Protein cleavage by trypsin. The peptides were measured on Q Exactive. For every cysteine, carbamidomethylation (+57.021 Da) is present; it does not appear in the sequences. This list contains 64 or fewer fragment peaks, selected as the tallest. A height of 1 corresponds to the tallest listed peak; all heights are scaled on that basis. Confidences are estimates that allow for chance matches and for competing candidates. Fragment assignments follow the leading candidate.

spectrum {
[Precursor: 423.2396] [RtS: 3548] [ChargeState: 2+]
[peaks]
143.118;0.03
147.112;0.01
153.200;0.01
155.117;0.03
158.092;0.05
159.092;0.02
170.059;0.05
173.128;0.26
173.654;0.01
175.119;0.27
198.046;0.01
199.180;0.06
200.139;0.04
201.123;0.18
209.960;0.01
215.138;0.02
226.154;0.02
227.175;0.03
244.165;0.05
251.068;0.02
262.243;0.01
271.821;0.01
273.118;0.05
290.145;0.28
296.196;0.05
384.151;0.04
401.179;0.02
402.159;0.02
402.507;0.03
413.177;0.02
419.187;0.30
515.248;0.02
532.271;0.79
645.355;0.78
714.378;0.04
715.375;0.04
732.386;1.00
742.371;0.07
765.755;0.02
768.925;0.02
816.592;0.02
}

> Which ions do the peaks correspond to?
175.12 y1
290.15 y2
419.19 y3
532.27 y4
645.36 y5
732.39 y6
201.12 b2
158.09 y1-NH3
273.12 y2-NH3
401.18 y3-H2O
402.16 y3-NH3
515.25 y4-NH3
714.38 y6-H2O
296.20 b3-H2O
173.13 a2
199.18 internal-IL-CO
227.18 internal-IL

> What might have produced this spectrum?
LSILEN[Deamidated]R
Est. probability: 99%

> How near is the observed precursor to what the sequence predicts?
Theoretical m/z 423.2400; mass error -0.9 ppm.

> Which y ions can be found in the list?
y1, y2, y3, y4, y5 and y6.